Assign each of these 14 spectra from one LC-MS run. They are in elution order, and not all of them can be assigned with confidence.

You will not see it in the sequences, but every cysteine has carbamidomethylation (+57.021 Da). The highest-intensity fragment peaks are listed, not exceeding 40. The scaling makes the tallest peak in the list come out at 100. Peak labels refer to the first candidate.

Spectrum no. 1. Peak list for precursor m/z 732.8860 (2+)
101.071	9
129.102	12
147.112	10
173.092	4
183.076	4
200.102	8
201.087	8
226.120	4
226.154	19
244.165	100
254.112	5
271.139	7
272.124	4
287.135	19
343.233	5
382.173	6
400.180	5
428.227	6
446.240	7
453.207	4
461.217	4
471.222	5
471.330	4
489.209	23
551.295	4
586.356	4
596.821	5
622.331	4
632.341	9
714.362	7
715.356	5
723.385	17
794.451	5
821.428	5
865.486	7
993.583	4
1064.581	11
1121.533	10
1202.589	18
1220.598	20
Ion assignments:
- 147.112: y1 +K
- 244.165: y2 +P
- 343.233: y3 +V
- 471.330: y4 +K
- 586.356: y5 +D
- 794.451: y7 +AH
- 865.486: y8 +A
- 1064.581: y10 +AQ
- 596.821: y11^2+ +Q
- 632.341: y12^2+ +A
- 201.087: b2 +EA
- 272.124: b3 +A
- 400.180: b4 +Q
- 471.222: b5 +A
- 1121.533: b11
- 1220.598: b12 +V
- 129.102: y1-H2O
- 226.154: y2-H2O
- 183.076: b2-H2O
- 254.112: b3-H2O
- 382.173: b4-H2O
- 453.207: b5-H2O
- 1202.589: b12-H2O
- 173.092: a2
- 723.385: parent-H2O^2+
- 200.102: internal-AQ
- 271.139: internal-AAQ
- 101.071: immonium Q
Shortlist:
* EAAQAQAAHDKVPK as its M+1 isotope (99%)
Monoisotopic mass: 1462.7528 Da
Bonds covered: 11 of 13
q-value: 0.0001
Species: Marchantia polymorpha

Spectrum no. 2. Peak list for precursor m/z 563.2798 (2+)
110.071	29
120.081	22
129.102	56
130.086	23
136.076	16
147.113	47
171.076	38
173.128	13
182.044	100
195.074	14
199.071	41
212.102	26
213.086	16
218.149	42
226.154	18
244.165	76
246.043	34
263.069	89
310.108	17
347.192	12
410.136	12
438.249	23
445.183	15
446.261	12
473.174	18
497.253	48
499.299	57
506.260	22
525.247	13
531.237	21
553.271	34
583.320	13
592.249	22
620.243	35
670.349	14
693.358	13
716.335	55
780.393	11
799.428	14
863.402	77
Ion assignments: none
Shortlist: unassigned

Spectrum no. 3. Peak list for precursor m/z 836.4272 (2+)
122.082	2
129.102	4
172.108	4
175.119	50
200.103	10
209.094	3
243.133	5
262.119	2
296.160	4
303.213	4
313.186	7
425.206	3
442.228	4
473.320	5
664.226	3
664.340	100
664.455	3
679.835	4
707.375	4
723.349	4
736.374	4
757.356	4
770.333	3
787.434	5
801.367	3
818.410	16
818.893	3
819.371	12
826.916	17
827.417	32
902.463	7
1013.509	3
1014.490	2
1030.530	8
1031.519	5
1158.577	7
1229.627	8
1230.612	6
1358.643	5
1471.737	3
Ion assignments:
- 175.119: y1 +R
- 303.213: y2 +K
- 473.320: y4 +AV
- 787.434: y7 +AQD
- 902.463: y8 +D
- 1030.530: y9 +Q
- 1158.577: y10 +Q
- 1229.627: y11 +A
- 1358.643: y12 +E
- 679.835: y12^2+
- 1471.737: y13 +L
- 736.374: y13^2+
- 200.103: b2 +QA
- 313.186: b3 +L
- 442.228: b4 +E
- 1013.509: y9-NH3
- 296.160: b3-NH3
- 425.206: b4-NH3
- 172.108: a2
- 826.916: parent-H2O^2+
- 827.417: parent-NH3^2+
- 243.133: internal-LE
Shortlist:
* QALEAQQDAQDAVKR as its M+1 isotope (99%)
Monoisotopic mass: 1669.8384 Da
Bonds covered: 10 of 14
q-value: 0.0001

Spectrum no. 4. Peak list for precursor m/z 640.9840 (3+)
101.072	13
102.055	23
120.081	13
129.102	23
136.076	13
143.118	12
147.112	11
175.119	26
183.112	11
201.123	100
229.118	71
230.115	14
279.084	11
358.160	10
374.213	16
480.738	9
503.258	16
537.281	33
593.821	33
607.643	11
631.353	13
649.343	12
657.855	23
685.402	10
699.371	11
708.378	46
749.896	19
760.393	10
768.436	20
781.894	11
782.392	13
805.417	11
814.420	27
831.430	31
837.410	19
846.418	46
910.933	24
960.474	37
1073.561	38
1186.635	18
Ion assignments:
- 175.119: y1 +R
- 374.213: y3 +AQ
- 503.258: y4 +E
- 631.353: y5 +K
- 760.393: y6 +E
- 831.430: y7 +A
- 480.738: y8^2+ +E
- 1073.561: y9 +L
- 537.281: y9^2+
- 1186.635: y10 +I
- 593.821: y10^2+
- 657.855: y11^2+ +Q
- 708.378: y12^2+ +T
- 781.894: y13^2+ +M[Oxidation]
- 846.418: y14^2+ +E
- 910.933: y15^2+ +E
- 229.118: b2 +VE
- 358.160: b3 +E
- 960.474: b8
- 649.343: y11-NH3^2+
- 699.371: y12-H2O^2+
- 749.896: y13-CH4SO^2+
- 814.420: y14-CH4SO^2+
- 837.410: y14-H2O^2+
- 201.123: a2
- 230.115: internal-TQ
- 101.072: immonium Q
- 102.055: immonium E
- 782.392: y13^2+ 13C
Shortlist:
* VEEM[Oxidation]TQILEAEKEAQR as its M+1 isotope (99%)
Monoisotopic mass: 1918.9306 Da
Bonds covered: 14 of 15
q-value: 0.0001

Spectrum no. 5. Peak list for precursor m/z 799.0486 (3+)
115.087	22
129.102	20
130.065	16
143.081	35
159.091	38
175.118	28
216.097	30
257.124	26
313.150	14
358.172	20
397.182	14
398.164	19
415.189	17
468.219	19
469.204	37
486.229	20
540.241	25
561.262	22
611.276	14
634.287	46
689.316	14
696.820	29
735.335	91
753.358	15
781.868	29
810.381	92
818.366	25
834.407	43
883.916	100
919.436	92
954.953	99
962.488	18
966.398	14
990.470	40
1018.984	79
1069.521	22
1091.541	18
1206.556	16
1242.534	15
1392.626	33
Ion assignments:
- 175.118: y1 +R
- 634.287: y8
- 735.335: y9 +T
- 834.407: y10 +V
- 962.488: y11 +K
- 1091.541: y12 +E
- 1206.556: y13 +D
- 1392.626: y15 +AD
- 696.820: y15^2+
- 753.358: y16^2+ +I
- 781.868: y17^2+ +G
- 810.381: y18^2+ +G
- 883.916: y19^2+ +F
- 919.436: y20^2+ +A
- 954.953: y21^2+ +A
- 990.470: y22^2+ +A
- 1018.984: y23^2+ +G
- 143.081: b2 +AA
- 257.124: b3 +N
- 358.172: b4 +T
- 415.189: b5 +G
- 486.229: b6 +A
- 397.182: b5-H2O
- 398.164: b5-NH3
- 468.219: b6-H2O
- 469.204: b6-NH3
- 540.241: b7-NH3
- 611.276: b8-NH3
- 115.087: a2
- 216.097: internal-NT
Shortlist:
* AANTGAAAFGGIADDEKVTGGGGSSGR as its M+1 isotope (99%)
Monoisotopic mass: 2393.1207 Da
Bonds covered: 18 of 26
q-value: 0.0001

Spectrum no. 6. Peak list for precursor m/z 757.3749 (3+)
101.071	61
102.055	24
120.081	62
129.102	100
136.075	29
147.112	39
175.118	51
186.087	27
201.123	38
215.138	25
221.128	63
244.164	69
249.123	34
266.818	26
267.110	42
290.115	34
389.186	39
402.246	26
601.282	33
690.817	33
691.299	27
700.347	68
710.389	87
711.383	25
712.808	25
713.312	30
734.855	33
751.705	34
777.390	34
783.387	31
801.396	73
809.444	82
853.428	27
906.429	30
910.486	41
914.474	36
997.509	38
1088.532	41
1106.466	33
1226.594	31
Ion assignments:
- 147.112: y1 +K
- 244.164: y2 +P
- 710.389: y6
- 809.444: y7 +V
- 910.486: y8 +T
- 997.509: y9 +S
- 1226.594: y11 +DN
- 734.855: y13^2+ +IE
- 601.282: b5
- 700.347: b6 +V
- 801.396: b7 +T
- 914.474: b8 +I
- 129.102: y1-H2O
- 783.387: b7-H2O
- 102.055: immonium E
Shortlist:
* KEDDIVTIEDNSTVTVHEPK as its M+1 isotope (85%)
* KEDDIVTIEDN[Deamidated]STVTVHEPK (5%)
Monoisotopic mass: 2268.1121 Da
Bonds covered: 11 of 19
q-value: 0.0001

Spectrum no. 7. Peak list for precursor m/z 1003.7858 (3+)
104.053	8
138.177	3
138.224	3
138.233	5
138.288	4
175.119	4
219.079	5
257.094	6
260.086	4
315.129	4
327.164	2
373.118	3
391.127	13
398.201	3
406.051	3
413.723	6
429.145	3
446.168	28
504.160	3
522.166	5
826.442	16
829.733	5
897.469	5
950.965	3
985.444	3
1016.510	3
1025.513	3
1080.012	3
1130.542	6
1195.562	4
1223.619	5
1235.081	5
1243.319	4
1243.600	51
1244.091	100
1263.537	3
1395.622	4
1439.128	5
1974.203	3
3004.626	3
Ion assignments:
- 175.119: y1 +R
- 826.442: y7
- 413.723: y7^2+
- 897.469: y8 +A
- 1223.619: y11 +PTQ
- 950.965: y16^2+
- 1080.012: y18^2+ +EE
- 1130.542: y19^2+ +T
- 1243.600: y21^2+ +PE
- 219.079: b2 +MS
- 391.127: b4 +DG
- 522.166: b5 +M
- 1235.081: y21-NH3^2+
- 373.118: b4-H2O
- 504.160: b5-H2O
- 260.086: internal-SDG
- 327.164: internal-PTQ
- 398.201: internal-PTQA
- 104.053: immonium M
Shortlist:
* MSDGMPETEEYRTQEPTQAPPQISER as its M+2 isotope (90%)
Monoisotopic mass: 3006.3335 Da
Bonds covered: 10 of 25
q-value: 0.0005
Species: Marchantia polymorpha

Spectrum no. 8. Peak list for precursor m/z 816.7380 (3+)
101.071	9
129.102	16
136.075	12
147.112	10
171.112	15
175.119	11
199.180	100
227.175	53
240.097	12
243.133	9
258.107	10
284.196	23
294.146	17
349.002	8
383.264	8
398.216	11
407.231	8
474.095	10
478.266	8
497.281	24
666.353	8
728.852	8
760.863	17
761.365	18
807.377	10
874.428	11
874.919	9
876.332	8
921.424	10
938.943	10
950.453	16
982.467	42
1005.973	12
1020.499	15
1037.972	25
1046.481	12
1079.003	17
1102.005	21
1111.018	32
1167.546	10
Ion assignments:
- 147.112: y1 +K
- 294.146: y2 +M[Oxidation]
- 407.231: y3 +L
- 478.266: y4 +A
- 921.424: y8
- 1020.499: y9 +V
- 760.863: y14^2+
- 874.428: y16^2+ +NL
- 938.943: y17^2+ +E
- 982.467: y18^2+ +S
- 1046.481: y19^2+ +Q
- 1111.018: y20^2+ +E
- 1167.546: y21^2+ +L
- 227.175: b2 +LL
- 129.102: y1-H2O
- 1037.972: y19-NH3^2+
- 1102.005: y20-H2O^2+
- 199.180: a2
- 171.112: internal-LG
- 240.097: internal-EQ-H2O
- 243.133: internal-LE
- 258.107: internal-EQ
- 101.071: immonium Q
- 761.365: y14^2+ 13C
Shortlist:
* LLEQSENLGEEGKVDEAQALM[Oxidation]K as its M+1 isotope (99%)
Monoisotopic mass: 2446.1897 Da
Bonds covered: 13 of 21
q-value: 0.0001
Species: Marchantia polymorpha

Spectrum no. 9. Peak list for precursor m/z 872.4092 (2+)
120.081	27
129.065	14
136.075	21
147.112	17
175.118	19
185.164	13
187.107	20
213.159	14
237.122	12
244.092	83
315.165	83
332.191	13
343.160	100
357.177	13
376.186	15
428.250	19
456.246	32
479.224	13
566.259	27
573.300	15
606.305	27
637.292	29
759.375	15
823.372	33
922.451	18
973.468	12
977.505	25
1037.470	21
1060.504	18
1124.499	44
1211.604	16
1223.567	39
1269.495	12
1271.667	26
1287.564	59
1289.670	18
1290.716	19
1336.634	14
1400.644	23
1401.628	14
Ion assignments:
- 147.112: y1 +K
- 332.191: y3 +GQ
- 479.224: y4 +M[Oxidation]
- 566.259: y5 +S
- 637.292: y6 +A
- 823.372: y7 +W
- 922.451: y8 +V
- 1037.470: y9 +D
- 1124.499: y10 +S
- 1287.564: y11 +Y
- 1400.644: y12 +I
- 129.065: b2 +GA
- 244.092: b3 +D
- 343.160: b4 +V
- 456.246: b5 +I
- 315.165: y3-NH3
- 573.300: y6-CH4SO
- 759.375: y7-CH4SO
- 973.468: y9-CH4SO
- 1060.504: y10-CH4SO
- 1223.567: y11-CH4SO
- 428.250: a5
- 185.164: internal-VI-CO
- 213.159: internal-VI
- 136.075: immonium Y
Shortlist:
* GADVIYSDVWASM[Oxidation]GQK as its M+1 isotope (99%)
Monoisotopic mass: 1741.7981 Da
Bonds covered: 13 of 15
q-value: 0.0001
Species: Marchantia polymorpha

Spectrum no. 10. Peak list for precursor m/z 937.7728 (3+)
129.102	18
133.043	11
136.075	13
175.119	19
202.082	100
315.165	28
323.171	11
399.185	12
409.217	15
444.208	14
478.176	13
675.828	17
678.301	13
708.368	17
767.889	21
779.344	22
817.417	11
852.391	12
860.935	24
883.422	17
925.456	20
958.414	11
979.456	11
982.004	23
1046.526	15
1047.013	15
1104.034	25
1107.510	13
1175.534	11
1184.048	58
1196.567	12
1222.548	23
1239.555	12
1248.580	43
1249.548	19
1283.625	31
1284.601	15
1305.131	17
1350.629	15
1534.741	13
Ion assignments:
- 175.119: y1 +R
- 678.301: y6
- 779.344: y7 +T
- 979.456: y9 +SL
- 1107.510: y10 +Q
- 1222.548: y11 +D
- 1350.629: y12 +K
- 675.828: y12^2+
- 1534.741: y14 +AI
- 767.889: y14^2+
- 817.417: y15^2+ +V
- 860.935: y16^2+ +S
- 925.456: y17^2+ +E
- 982.004: y18^2+ +L
- 1046.526: y19^2+ +E
- 1104.034: y20^2+ +D
- 1184.048: y21^2+ +C
- 1248.580: y22^2+ +E
- 1305.131: y23^2+ +L
- 202.082: b2 +SN
- 315.165: b3 +L
- 444.208: b4 +E
- 852.391: b15^2+
- 1175.534: y21-NH3^2+
- 1239.555: y22-H2O^2+
- 133.043: immonium C(cam)
Shortlist:
* SNLECDELESVAIKDQSLTSESAER as its M+1 isotope (99%)
Monoisotopic mass: 2809.2924 Da
Bonds covered: 17 of 24
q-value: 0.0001

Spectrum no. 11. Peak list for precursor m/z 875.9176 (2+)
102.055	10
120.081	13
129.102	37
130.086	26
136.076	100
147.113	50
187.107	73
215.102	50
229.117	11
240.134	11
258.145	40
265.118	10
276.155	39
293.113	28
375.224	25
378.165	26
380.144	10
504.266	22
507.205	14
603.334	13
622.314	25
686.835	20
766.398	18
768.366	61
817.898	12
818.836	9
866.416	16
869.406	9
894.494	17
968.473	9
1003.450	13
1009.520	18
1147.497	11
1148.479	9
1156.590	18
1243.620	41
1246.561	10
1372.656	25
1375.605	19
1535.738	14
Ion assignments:
- 147.113: y1 +K
- 276.155: y2 +E
- 375.224: y3 +V
- 504.266: y4 +E
- 603.334: y5 +V
- 766.398: y6 +Y
- 894.494: y7 +K
- 1009.520: y8 +D
- 1156.590: y9 +F
- 1243.620: y10 +S
- 622.314: y10^2+
- 1372.656: y11 +E
- 686.835: y11^2+
- 1535.738: y12 +Y
- 768.366: y12^2+
- 817.898: y13^2+ +V
- 215.102: b2 +DV
- 378.165: b3 +Y
- 507.205: b4 +E
- 1147.497: b9
- 1246.561: b10 +V
- 1375.605: b11 +E
- 129.102: y1-H2O
- 130.086: y1-NH3
- 258.145: y2-H2O
- 187.107: a2
- 866.416: parent-H2O^2+
- 229.117: internal-VE
- 265.118: internal-YE-CO
- 293.113: internal-YE
- 380.144: internal-YES
- 102.055: immonium E
- 120.081: immonium F
- 136.076: immonium Y
Shortlist:
* DVYESFDKYVEVEK as its M+1 isotope (99%)
Monoisotopic mass: 1748.8145 Da
Bonds covered: 13 of 13
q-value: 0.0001

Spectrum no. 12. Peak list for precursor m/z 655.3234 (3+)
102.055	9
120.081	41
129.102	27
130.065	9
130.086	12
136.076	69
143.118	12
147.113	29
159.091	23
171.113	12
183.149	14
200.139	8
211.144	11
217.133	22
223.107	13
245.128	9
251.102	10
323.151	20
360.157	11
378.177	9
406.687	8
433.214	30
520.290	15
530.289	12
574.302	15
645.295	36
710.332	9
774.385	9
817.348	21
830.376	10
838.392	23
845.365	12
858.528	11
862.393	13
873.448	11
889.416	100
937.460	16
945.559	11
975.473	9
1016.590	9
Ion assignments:
- 433.214: y4
- 645.295: y6 +PD
- 323.151: y6^2+
- 889.416: y8 +PF
- 862.393: b8
- 975.473: b9 +L
- 845.365: b8-NH3
- 129.102: a2
- 217.133: internal-PF-CO
- 245.128: internal-PF
- 360.157: internal-FPD
- 102.055: immonium E
- 120.081: immonium F
- 136.076: immonium Y
Shortlist:
* VGEDAYLNLVPFPDGSNR as its M+1 isotope (90%)
Monoisotopic mass: 1961.9483 Da
Bonds covered: 5 of 17
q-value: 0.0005

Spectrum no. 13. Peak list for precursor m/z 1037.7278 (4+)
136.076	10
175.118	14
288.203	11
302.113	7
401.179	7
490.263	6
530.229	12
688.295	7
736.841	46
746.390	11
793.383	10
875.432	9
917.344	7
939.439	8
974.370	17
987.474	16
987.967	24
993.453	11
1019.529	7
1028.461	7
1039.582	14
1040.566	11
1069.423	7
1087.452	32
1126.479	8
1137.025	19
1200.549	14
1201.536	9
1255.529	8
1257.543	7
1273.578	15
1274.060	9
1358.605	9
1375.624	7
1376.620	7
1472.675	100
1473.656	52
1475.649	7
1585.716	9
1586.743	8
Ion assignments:
- 175.118: y1 +R
- 288.203: y2 +I
- 746.390: y6
- 875.432: y7 +E
- 1375.624: y11
- 1472.675: y12 +P
- 736.841: y12^2+
- 793.383: y13^2+ +I
- 1137.025: y19^2+
- 1273.578: y22^2+ +DSA
- 917.344: b8
- 974.370: b9 +G
- 1087.452: b10 +I
- 1200.549: b11 +L
- 1257.543: b12 +G
- 1473.656: b29^2+
- 302.113: internal-WD
- 401.179: internal-WDV
- 136.076: immonium Y
- 1376.620: y11 13C
Shortlist:
* GDDEKDQEGILGSSGIDSAGTEWDVIPSSYYEGTYHIR as its M+1 isotope (90%)
Monoisotopic mass: 4145.8614 Da
Bonds covered: 15 of 37
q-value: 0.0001
Species: Marchantia polymorpha

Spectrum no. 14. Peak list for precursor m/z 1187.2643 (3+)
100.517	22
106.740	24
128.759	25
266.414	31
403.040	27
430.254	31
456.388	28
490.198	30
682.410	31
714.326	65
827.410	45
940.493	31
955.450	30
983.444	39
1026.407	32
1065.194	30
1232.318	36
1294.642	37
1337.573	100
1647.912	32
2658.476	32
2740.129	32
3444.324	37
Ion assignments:
- 1337.573: y12
- 714.326: b7
- 827.410: b8 +L
- 940.493: b9 +I
Shortlist:
* DVEEVAALIVEGLPVVTGTESLPEQSEETGM[Oxidation]VSK as its M+1 isotope (60%)

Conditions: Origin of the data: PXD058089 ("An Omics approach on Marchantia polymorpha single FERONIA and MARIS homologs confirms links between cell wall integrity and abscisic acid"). The origin of the sample is Marchantia polymorpha. The sample: run type: fraction series; material: thallus with rhizoids; pooled conditions: Tak-1, Tak-2, Mpfer-1, Mpmri-1; extract: strong cation exchange fractionation; fraction: SCX fraction 6. Peptides were generated by digestion with trypsin. For these measurements the instrument was Q Exactive Plus and fragmentation was done by HCD.